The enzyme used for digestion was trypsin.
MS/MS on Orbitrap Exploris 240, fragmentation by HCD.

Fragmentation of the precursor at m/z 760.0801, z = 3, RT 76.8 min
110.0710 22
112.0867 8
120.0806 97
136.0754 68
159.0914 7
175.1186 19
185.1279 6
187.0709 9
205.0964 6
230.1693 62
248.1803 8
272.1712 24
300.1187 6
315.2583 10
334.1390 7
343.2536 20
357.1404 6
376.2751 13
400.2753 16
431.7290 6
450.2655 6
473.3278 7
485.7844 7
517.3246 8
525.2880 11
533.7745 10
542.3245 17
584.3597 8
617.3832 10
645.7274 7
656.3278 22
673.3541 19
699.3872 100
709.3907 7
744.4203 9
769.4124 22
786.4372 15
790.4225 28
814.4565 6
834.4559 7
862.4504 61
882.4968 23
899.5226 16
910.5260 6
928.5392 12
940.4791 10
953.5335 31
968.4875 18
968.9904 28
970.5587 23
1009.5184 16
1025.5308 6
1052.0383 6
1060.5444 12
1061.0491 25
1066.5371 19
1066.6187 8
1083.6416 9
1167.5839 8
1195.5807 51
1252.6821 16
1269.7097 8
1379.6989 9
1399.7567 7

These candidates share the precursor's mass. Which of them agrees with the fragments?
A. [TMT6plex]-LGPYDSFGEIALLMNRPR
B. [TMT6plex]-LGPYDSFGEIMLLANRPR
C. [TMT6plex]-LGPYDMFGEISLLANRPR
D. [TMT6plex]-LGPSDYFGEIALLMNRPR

D

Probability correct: 0.99
Assignments: imm. R-NH3 = 112.0867, imm. F = 120.0806, imm. Y = 136.0754, y1 = 175.1186, int IA = 185.1279, int GE = 187.0709, int FG = 205.0964, cleaved tag = 230.1693, y2 = 272.1712, int PSD = 300.1187, a1 = 315.2583, int FGE = 334.1390, b1 = 343.2536, int GPSD = 357.1404, b2 = 400.2753, y7++ = 450.2655, y8++ = 485.7844, y4-NH3 = 525.2880, b4 = 584.3597, y5-NH3 = 656.3278, y5 = 673.3541, b5 = 699.3872, y6-NH3 = 769.4124, y6 = 786.4372, y13++ = 790.4225, a6 = 834.4559, b6 = 862.4504, y7-NH3 = 882.4968, y7 = 899.5226, y8-NH3 = 953.5335, y17++ = 968.4875, y17++ M+1 = 968.9904, y8 = 970.5587, b7 = 1009.5184, b8 = 1066.5371, y9-NH3 = 1066.6187, y9 = 1083.6416, a9 = 1167.5839, b9 = 1195.5807, y11-NH3 = 1252.6821, y11 = 1269.7097, b11 = 1379.6989, y12-NH3 = 1399.7567